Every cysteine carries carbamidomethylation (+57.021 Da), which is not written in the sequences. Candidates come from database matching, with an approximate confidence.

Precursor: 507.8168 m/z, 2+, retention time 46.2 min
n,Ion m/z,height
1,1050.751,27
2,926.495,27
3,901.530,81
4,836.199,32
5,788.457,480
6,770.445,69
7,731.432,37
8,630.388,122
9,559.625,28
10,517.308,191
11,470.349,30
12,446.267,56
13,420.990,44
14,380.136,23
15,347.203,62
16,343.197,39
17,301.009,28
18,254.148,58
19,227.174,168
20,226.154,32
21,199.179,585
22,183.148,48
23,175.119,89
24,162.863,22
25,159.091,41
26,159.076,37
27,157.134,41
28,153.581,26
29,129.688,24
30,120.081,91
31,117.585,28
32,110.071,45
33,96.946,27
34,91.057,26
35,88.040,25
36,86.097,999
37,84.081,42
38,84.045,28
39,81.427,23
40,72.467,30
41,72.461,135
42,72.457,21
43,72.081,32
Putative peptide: LLGTLAVATR
Match confidence: near certain, 99%
Mods: none
Formula: C45H83N13O13
Theoretical neutral mass: 1013.6233 Da
Share of listed intensity explained: 74%
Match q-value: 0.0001
Protein's organism: Nitrospira moscoviensis
Annotation: y1 175.119 | y3 347.203 | y4 446.267 | y5 517.308 | y6 630.388 | y7 731.432 | y8 788.457 | y9 901.530 | b2 227.174 | y8-18 770.445 | a2 199.179 | int GT 159.076 | int GTLA 343.197 | immonium V 72.081 | immonium L/I 86.097

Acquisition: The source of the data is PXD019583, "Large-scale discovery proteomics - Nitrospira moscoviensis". Species of origin: Nitrospira moscoviensis. Recorded for this sample: run type: fraction series; strain: M-1; genome: NZ_CP011801.1; material: cells; medium: NOB mineral salts medium with nitrite; setting: membrane bioreactor, steady state; extract: soluble protein fraction, high pH reversed-phase fractionated; fraction: high pH fraction 7. Digestion protease: trypsin. Note that the instrument was Q Exactive.